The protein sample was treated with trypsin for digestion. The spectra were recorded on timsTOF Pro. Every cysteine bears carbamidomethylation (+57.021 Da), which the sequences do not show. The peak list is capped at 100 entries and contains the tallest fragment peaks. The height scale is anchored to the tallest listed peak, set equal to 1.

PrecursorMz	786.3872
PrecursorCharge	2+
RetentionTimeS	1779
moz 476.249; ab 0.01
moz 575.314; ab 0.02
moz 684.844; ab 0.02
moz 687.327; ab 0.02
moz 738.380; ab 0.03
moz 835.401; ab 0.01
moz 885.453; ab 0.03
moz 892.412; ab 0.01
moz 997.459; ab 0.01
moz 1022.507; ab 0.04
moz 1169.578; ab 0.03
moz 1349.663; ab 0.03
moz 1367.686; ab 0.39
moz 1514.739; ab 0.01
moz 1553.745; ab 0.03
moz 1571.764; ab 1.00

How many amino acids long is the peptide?
The peptide is 13 residues long.

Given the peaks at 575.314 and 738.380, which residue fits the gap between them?
The gap comes to 163.066. The residue that fits is tyrosine (Y), residue mass 163.063.

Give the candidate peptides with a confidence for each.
{"GFPTFHFYVNQSK": "almost certain, 99%"}

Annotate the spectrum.
precursor (1571.764) | y11 (1367.686) | y8 (1022.507) | y11-H2O (1349.663) | y7 (885.453) | y9 (1169.578) | y6 (738.380) | b6 (687.327) | y5 (575.314) | y4 (476.249) | y12 (1514.739) | b8 (997.459)

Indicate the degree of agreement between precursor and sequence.
That is an error of +1.9 ppm, since the calculated m/z is 786.3857.